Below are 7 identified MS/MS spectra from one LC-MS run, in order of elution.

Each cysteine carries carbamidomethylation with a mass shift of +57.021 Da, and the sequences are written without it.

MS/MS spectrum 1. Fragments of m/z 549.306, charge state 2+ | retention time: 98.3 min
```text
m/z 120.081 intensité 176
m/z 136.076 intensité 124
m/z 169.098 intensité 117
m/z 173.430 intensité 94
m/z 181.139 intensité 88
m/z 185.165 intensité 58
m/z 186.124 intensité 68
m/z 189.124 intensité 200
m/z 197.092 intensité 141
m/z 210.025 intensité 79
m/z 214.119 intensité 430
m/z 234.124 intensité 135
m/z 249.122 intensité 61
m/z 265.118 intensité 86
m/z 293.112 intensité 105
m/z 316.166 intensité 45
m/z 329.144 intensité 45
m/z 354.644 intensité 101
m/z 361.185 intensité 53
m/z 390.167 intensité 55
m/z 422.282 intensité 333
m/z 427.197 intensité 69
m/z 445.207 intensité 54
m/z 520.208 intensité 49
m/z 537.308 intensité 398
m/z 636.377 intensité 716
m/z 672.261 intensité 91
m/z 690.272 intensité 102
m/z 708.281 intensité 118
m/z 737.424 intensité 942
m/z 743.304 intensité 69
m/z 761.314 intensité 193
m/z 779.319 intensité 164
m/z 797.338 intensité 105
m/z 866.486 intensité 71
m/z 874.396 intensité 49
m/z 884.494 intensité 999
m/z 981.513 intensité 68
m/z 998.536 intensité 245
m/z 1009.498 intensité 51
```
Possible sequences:
#1 VNFTVDQIR(+6.02) (confidence 99%)
Formula: C42[13C]6H78N14O15
Intensity explained: 68%
Backbone bonds with an ion: 7 of 8
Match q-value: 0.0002
Observed mass: 1096.597 Da
Peak labels:
```text
m/z 120.081 intensité 176 = imm. F
m/z 136.076 intensité 124 = ?
m/z 169.098 intensité 117 = ?
m/z 173.430 intensité 94 = ?
m/z 181.139 intensité 88 = y1
m/z 185.165 intensité 58 = ?
m/z 186.124 intensité 68 = a2
m/z 189.124 intensité 200 = ?
m/z 197.092 intensité 141 = b2-NH3
m/z 210.025 intensité 79 = ?
m/z 214.119 intensité 430 = b2
m/z 234.124 intensité 135 = ?
m/z 249.122 intensité 61 = internal-FT
m/z 265.118 intensité 86 = ?
m/z 293.112 intensité 105 = ?
m/z 316.166 intensité 45 = ?
m/z 329.144 intensité 45 = ?
m/z 354.644 intensité 101 = ?
m/z 361.185 intensité 53 = b3
m/z 390.167 intensité 55 = ?
m/z 422.282 intensité 333 = y3
m/z 427.197 intensité 69 = ?
m/z 445.207 intensité 54 = b4-NH3
m/z 520.208 intensité 49 = ?
m/z 537.308 intensité 398 = y4
m/z 636.377 intensité 716 = y5
m/z 672.261 intensité 91 = ?
m/z 690.272 intensité 102 = ?
m/z 708.281 intensité 118 = ?
m/z 737.424 intensité 942 = y6
m/z 743.304 intensité 69 = ?
m/z 761.314 intensité 193 = ?
m/z 779.319 intensité 164 = ?
m/z 797.338 intensité 105 = ?
m/z 866.486 intensité 71 = y7-H2O
m/z 874.396 intensité 49 = ?
m/z 884.494 intensité 999 = y7
m/z 981.513 intensité 68 = y8-NH3
m/z 998.536 intensité 245 = y8
m/z 1009.498 intensité 51 = ?
```

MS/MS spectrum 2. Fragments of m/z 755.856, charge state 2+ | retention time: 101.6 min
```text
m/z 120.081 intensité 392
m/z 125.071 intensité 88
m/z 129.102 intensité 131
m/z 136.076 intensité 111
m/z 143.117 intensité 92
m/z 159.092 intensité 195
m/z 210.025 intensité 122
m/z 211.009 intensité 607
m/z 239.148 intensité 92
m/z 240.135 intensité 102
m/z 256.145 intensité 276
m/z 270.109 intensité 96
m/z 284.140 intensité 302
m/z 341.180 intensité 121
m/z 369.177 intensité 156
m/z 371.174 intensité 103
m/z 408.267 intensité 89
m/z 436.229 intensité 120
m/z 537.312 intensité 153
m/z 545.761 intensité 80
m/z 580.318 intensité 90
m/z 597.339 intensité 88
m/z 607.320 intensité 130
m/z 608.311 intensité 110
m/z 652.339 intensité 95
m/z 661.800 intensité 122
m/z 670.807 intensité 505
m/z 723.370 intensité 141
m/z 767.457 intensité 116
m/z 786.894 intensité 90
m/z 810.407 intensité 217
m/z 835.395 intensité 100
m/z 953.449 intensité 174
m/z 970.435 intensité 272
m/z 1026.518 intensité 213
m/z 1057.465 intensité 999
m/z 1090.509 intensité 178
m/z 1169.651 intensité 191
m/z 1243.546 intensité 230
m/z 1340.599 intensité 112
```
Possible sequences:
#1 GLPWSCSADEVQR(+6.02) (confidence 99%)
Formula: C57[13C]6H97N19O22S
Intensity explained: 53%
Backbone bonds with an ion: 9 of 12
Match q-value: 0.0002
Observed mass: 1509.697 Da
Peak labels:
```text
m/z 120.081 intensité 392 = ?
m/z 125.071 intensité 88 = ?
m/z 129.102 intensité 131 = ?
m/z 136.076 intensité 111 = ?
m/z 143.117 intensité 92 = a2
m/z 159.092 intensité 195 = imm. W
m/z 210.025 intensité 122 = ?
m/z 211.009 intensité 607 = ?
m/z 239.148 intensité 92 = ?
m/z 240.135 intensité 102 = ?
m/z 256.145 intensité 276 = internal-PW-CO
m/z 270.109 intensité 96 = ?
m/z 284.140 intensité 302 = internal-PW
m/z 341.180 intensité 121 = ?
m/z 369.177 intensité 156 = ?
m/z 371.174 intensité 103 = internal-PWS
m/z 408.267 intensité 89 = y3
m/z 436.229 intensité 120 = b4-H2O
m/z 537.312 intensité 153 = y4
m/z 545.761 intensité 80 = ?
m/z 580.318 intensité 90 = ?
m/z 597.339 intensité 88 = ?
m/z 607.320 intensité 130 = ?
m/z 608.311 intensité 110 = ?
m/z 652.339 intensité 95 = y5
m/z 661.800 intensité 122 = y11-H2O++
m/z 670.807 intensité 505 = y11++
m/z 723.370 intensité 141 = y6
m/z 767.457 intensité 116 = ?
m/z 786.894 intensité 90 = ?
m/z 810.407 intensité 217 = y7
m/z 835.395 intensité 100 = ?
m/z 953.449 intensité 174 = ?
m/z 970.435 intensité 272 = y8
m/z 1026.518 intensité 213 = ?
m/z 1057.465 intensité 999 = y9
m/z 1090.509 intensité 178 = ?
m/z 1169.651 intensité 191 = ?
m/z 1243.546 intensité 230 = y10
m/z 1340.599 intensité 112 = y11
```

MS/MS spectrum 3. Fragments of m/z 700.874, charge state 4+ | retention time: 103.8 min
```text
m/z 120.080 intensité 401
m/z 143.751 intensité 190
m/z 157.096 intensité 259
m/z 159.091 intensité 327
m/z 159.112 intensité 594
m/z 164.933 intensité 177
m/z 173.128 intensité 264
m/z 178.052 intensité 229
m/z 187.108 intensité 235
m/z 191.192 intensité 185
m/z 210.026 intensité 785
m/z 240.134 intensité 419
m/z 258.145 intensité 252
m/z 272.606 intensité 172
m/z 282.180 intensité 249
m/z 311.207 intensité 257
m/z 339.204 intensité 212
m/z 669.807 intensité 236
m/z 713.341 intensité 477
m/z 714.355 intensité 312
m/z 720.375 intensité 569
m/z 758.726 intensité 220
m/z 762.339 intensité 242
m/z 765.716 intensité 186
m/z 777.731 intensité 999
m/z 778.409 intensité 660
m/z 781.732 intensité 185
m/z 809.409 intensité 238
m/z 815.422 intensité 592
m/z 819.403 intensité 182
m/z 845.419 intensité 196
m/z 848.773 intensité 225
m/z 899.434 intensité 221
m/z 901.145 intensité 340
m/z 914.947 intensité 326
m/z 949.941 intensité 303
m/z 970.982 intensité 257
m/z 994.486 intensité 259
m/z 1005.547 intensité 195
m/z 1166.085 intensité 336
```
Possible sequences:
#1 VGTVIGSNK(+4.03)LEQMPSK(+4.03)EDAIEHFMK(+4.03) (confidence 90%)
Formula: C121H186[2H]12N32O39S2
Intensity explained: 41%
Backbone bonds with an ion: 10 of 24
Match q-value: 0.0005
Observed mass: 2799.467 Da
Peak labels:
```text
m/z 120.080 intensité 401 = imm. F
m/z 143.751 intensité 190 = ?
m/z 157.096 intensité 259 = b2
m/z 159.091 intensité 327 = ?
m/z 159.112 intensité 594 = ?
m/z 164.933 intensité 177 = ?
m/z 173.128 intensité 264 = ?
m/z 178.052 intensité 229 = ?
m/z 187.108 intensité 235 = ?
m/z 191.192 intensité 185 = ?
m/z 210.026 intensité 785 = ?
m/z 240.134 intensité 419 = b3-H2O
m/z 258.145 intensité 252 = b3
m/z 272.606 intensité 172 = ?
m/z 282.180 intensité 249 = y2
m/z 311.207 intensité 257 = ?
m/z 339.204 intensité 212 = b4-H2O
m/z 669.807 intensité 236 = ?
m/z 713.341 intensité 477 = ?
m/z 714.355 intensité 312 = ?
m/z 720.375 intensité 569 = y12++
m/z 758.726 intensité 220 = y19+++
m/z 762.339 intensité 242 = ?
m/z 765.716 intensité 186 = ?
m/z 777.731 intensité 999 = y20+++
m/z 778.409 intensité 660 = ?
m/z 781.732 intensité 185 = ?
m/z 809.409 intensité 238 = ?
m/z 815.422 intensité 592 = y21+++
m/z 819.403 intensité 182 = ?
m/z 845.419 intensité 196 = ?
m/z 848.773 intensité 225 = ?
m/z 899.434 intensité 221 = ?
m/z 901.145 intensité 340 = y24+++
m/z 914.947 intensité 326 = ?
m/z 949.941 intensité 303 = ?
m/z 970.982 intensité 257 = y16++
m/z 994.486 intensité 259 = y8
m/z 1005.547 intensité 195 = ?
m/z 1166.085 intensité 336 = y20++
```

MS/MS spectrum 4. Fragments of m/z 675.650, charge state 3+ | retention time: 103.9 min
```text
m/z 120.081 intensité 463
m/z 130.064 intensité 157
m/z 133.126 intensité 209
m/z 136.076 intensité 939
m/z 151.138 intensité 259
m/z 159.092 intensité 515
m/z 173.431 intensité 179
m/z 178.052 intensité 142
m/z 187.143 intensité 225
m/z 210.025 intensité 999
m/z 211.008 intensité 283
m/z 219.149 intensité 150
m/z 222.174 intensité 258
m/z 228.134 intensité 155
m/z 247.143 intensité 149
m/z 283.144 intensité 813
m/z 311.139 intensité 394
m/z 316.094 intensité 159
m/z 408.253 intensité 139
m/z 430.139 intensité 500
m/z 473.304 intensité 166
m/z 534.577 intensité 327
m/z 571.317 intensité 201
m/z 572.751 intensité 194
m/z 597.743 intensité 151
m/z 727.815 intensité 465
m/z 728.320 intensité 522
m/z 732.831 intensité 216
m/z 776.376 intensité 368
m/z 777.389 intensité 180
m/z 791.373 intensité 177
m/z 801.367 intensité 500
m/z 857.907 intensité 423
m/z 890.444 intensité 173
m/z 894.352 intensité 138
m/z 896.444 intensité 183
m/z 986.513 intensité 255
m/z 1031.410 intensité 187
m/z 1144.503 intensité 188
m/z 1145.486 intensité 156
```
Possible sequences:
#1 YFLHDDR(+6.02)DDGVDYWAK(+4.03) (confidence 90%)
Formula: C86[13C]6H119[2H]4N23O29
Intensity explained: 54%
Backbone bonds with an ion: 7 of 15
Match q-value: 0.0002
Observed mass: 2023.928 Da
Peak labels:
```text
m/z 120.081 intensité 463 = imm. F
m/z 130.064 intensité 157 = ?
m/z 133.126 intensité 209 = y1-H2O
m/z 136.076 intensité 939 = imm. Y
m/z 151.138 intensité 259 = y1
m/z 159.092 intensité 515 = imm. W
m/z 173.431 intensité 179 = ?
m/z 178.052 intensité 142 = ?
m/z 187.143 intensité 225 = ?
m/z 210.025 intensité 999 = ?
m/z 211.008 intensité 283 = ?
m/z 219.149 intensité 150 = ?
m/z 222.174 intensité 258 = y2
m/z 228.134 intensité 155 = ?
m/z 247.143 intensité 149 = ?
m/z 283.144 intensité 813 = a2
m/z 311.139 intensité 394 = b2
m/z 316.094 intensité 159 = ?
m/z 408.253 intensité 139 = y3
m/z 430.139 intensité 500 = ?
m/z 473.304 intensité 166 = ?
m/z 534.577 intensité 327 = y13+++
m/z 571.317 intensité 201 = y4
m/z 572.751 intensité 194 = ?
m/z 597.743 intensité 151 = ?
m/z 727.815 intensité 465 = b12++
m/z 728.320 intensité 522 = b12++ M+1
m/z 732.831 intensité 216 = y12++
m/z 776.376 intensité 368 = ?
m/z 777.389 intensité 180 = ?
m/z 791.373 intensité 177 = ?
m/z 801.367 intensité 500 = y13++
m/z 857.907 intensité 423 = y14++
m/z 890.444 intensité 173 = ?
m/z 894.352 intensité 138 = ?
m/z 896.444 intensité 183 = ?
m/z 986.513 intensité 255 = ?
m/z 1031.410 intensité 187 = ?
m/z 1144.503 intensité 188 = ?
m/z 1145.486 intensité 156 = ?
```

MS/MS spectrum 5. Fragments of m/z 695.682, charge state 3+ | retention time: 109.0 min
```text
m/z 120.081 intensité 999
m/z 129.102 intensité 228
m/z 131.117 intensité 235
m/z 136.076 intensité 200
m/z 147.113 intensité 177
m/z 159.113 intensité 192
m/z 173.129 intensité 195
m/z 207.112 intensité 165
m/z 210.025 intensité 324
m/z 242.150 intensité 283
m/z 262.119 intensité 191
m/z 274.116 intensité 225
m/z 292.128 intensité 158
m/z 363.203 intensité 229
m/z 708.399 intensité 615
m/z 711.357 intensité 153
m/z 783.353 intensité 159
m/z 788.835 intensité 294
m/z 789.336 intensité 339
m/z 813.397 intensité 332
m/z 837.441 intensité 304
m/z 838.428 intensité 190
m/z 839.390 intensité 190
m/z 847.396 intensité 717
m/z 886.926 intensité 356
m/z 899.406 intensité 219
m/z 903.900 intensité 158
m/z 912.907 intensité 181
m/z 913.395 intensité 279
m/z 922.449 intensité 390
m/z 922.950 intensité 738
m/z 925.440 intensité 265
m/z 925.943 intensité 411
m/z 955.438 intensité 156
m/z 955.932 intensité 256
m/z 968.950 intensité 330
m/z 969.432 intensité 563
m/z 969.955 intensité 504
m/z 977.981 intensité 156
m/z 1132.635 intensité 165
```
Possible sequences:
#1 LQAFGFCEYK(+4.03)EPESTLR(+6.02) (confidence 90%)
Formula: C87[13C]6H135[2H]4N23O29S
Intensity explained: 37%
Backbone bonds with an ion: 7 of 16
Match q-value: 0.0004
Observed mass: 2084.024 Da
Peak labels:
```text
m/z 120.081 intensité 999 = imm. F
m/z 129.102 intensité 228 = ?
m/z 131.117 intensité 235 = ?
m/z 136.076 intensité 200 = imm. Y
m/z 147.113 intensité 177 = ?
m/z 159.113 intensité 192 = ?
m/z 173.129 intensité 195 = ?
m/z 207.112 intensité 165 = ?
m/z 210.025 intensité 324 = ?
m/z 242.150 intensité 283 = b2
m/z 262.119 intensité 191 = ?
m/z 274.116 intensité 225 = ?
m/z 292.128 intensité 158 = ?
m/z 363.203 intensité 229 = ?
m/z 708.399 intensité 615 = y6
m/z 711.357 intensité 153 = y11++
m/z 783.353 intensité 159 = ?
m/z 788.835 intensité 294 = ?
m/z 789.336 intensité 339 = ?
m/z 813.397 intensité 332 = y13++
m/z 837.441 intensité 304 = y7
m/z 838.428 intensité 190 = ?
m/z 839.390 intensité 190 = ?
m/z 847.396 intensité 717 = ?
m/z 886.926 intensité 356 = y14++
m/z 899.406 intensité 219 = ?
m/z 903.900 intensité 158 = ?
m/z 912.907 intensité 181 = ?
m/z 913.395 intensité 279 = ?
m/z 922.449 intensité 390 = y15++
m/z 922.950 intensité 738 = y15++ M+1
m/z 925.440 intensité 265 = ?
m/z 925.943 intensité 411 = ?
m/z 955.438 intensité 156 = ?
m/z 955.932 intensité 256 = ?
m/z 968.950 intensité 330 = ?
m/z 969.432 intensité 563 = ?
m/z 969.955 intensité 504 = ?
m/z 977.981 intensité 156 = ?
m/z 1132.635 intensité 165 = y9
```

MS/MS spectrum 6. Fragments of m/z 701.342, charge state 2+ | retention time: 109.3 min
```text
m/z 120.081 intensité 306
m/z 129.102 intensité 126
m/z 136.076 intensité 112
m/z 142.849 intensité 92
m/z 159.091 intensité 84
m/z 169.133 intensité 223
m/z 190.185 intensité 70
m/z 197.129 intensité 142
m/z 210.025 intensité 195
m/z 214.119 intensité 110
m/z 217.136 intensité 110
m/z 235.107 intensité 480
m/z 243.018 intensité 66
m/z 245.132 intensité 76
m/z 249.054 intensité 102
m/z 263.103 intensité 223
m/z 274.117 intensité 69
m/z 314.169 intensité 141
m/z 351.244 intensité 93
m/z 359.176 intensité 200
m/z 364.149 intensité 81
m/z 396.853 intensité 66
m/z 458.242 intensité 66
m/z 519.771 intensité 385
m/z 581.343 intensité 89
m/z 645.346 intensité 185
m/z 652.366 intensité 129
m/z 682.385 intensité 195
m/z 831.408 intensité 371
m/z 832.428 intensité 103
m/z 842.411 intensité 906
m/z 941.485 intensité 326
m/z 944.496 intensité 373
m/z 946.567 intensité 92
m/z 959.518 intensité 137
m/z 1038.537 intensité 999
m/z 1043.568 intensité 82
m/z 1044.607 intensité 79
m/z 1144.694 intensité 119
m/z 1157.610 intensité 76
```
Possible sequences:
#1 DFTPVCTTELGR(+6.02) (confidence 99%)
Formula: C53[13C]6H94N16O21S
Intensity explained: 56%
Backbone bonds with an ion: 7 of 11
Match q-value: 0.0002
Observed mass: 1400.669 Da
Peak labels:
```text
m/z 120.081 intensité 306 = imm. F
m/z 129.102 intensité 126 = ?
m/z 136.076 intensité 112 = ?
m/z 142.849 intensité 92 = ?
m/z 159.091 intensité 84 = ?
m/z 169.133 intensité 223 = internal-PV-CO
m/z 190.185 intensité 70 = ?
m/z 197.129 intensité 142 = internal-PV
m/z 210.025 intensité 195 = ?
m/z 214.119 intensité 110 = ?
m/z 217.136 intensité 110 = ?
m/z 235.107 intensité 480 = a2
m/z 243.018 intensité 66 = ?
m/z 245.132 intensité 76 = ?
m/z 249.054 intensité 102 = ?
m/z 263.103 intensité 223 = b2
m/z 274.117 intensité 69 = ?
m/z 314.169 intensité 141 = ?
m/z 351.244 intensité 93 = y3
m/z 359.176 intensité 200 = ?
m/z 364.149 intensité 81 = b3
m/z 396.853 intensité 66 = ?
m/z 458.242 intensité 66 = ?
m/z 519.771 intensité 385 = y9++
m/z 581.343 intensité 89 = y5
m/z 645.346 intensité 185 = ?
m/z 652.366 intensité 129 = ?
m/z 682.385 intensité 195 = y6
m/z 831.408 intensité 371 = ?
m/z 832.428 intensité 103 = ?
m/z 842.411 intensité 906 = y7
m/z 941.485 intensité 326 = y8
m/z 944.496 intensité 373 = ?
m/z 946.567 intensité 92 = ?
m/z 959.518 intensité 137 = ?
m/z 1038.537 intensité 999 = y9
m/z 1043.568 intensité 82 = ?
m/z 1044.607 intensité 79 = ?
m/z 1144.694 intensité 119 = ?
m/z 1157.610 intensité 76 = ?
```

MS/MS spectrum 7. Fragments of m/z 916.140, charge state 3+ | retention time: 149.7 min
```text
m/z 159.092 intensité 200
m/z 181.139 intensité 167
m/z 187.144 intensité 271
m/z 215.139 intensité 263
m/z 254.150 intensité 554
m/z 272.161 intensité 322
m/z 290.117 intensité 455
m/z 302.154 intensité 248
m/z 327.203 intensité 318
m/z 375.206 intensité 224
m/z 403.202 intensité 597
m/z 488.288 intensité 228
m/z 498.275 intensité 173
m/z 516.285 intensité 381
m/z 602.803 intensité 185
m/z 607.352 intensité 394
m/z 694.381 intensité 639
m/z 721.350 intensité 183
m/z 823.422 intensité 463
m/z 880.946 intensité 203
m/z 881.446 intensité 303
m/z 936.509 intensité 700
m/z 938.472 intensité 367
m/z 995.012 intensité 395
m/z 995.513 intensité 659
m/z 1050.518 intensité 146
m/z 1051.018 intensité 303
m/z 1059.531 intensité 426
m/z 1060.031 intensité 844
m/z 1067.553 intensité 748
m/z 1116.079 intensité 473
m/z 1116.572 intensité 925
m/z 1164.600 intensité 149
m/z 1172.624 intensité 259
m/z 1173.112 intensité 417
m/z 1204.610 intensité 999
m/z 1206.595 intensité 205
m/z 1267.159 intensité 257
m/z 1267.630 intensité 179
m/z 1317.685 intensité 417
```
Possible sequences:
#1 ITGMLLEIDNSELLHMLESPESLR(+6.02) (confidence 99%)
Formula: C112[13C]6H198N30O40S2
Intensity explained: 88%
Backbone bonds with an ion: 16 of 23
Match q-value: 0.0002
Observed mass: 2745.398 Da
Peak labels:
```text
m/z 159.092 intensité 200 = ?
m/z 181.139 intensité 167 = y1
m/z 187.144 intensité 271 = a2
m/z 215.139 intensité 263 = b2
m/z 254.150 intensité 554 = b3-H2O
m/z 272.161 intensité 322 = b3
m/z 290.117 intensité 455 = internal-TGM
m/z 302.154 intensité 248 = internal-GML
m/z 327.203 intensité 318 = ?
m/z 375.206 intensité 224 = a4
m/z 403.202 intensité 597 = b4
m/z 488.288 intensité 228 = a5
m/z 498.275 intensité 173 = b5-H2O
m/z 516.285 intensité 381 = b5
m/z 602.803 intensité 185 = y10++
m/z 607.352 intensité 394 = y5
m/z 694.381 intensité 639 = y6
m/z 721.350 intensité 183 = ?
m/z 823.422 intensité 463 = y7
m/z 880.946 intensité 203 = y15++
m/z 881.446 intensité 303 = y15++ M+1
m/z 936.509 intensité 700 = y8
m/z 938.472 intensité 367 = y16++
m/z 995.012 intensité 395 = y17++
m/z 995.513 intensité 659 = y17++ M+1
m/z 1050.518 intensité 146 = y9-NH3
m/z 1051.018 intensité 303 = y18-NH3++
m/z 1059.531 intensité 426 = y18++
m/z 1060.031 intensité 844 = y18++ M+1
m/z 1067.553 intensité 748 = y9
m/z 1116.079 intensité 473 = y19++
m/z 1116.572 intensité 925 = y19++ M+1
m/z 1164.600 intensité 149 = ?
m/z 1172.624 intensité 259 = y20++
m/z 1173.112 intensité 417 = ?
m/z 1204.610 intensité 999 = y10
m/z 1206.595 intensité 205 = ?
m/z 1267.159 intensité 257 = ?
m/z 1267.630 intensité 179 = ?
m/z 1317.685 intensité 417 = y11
```

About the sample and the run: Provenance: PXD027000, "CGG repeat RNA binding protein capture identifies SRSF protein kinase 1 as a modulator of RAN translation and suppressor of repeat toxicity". Material from Homo sapiens was analysed. Sample details: strain: HEK293T; material: cells; extract: FLAG pull-down of PP7-tagged RNA. Digestion was done with trypsin. Fragment spectra were generated by HCD and measured on Orbitrap Fusion.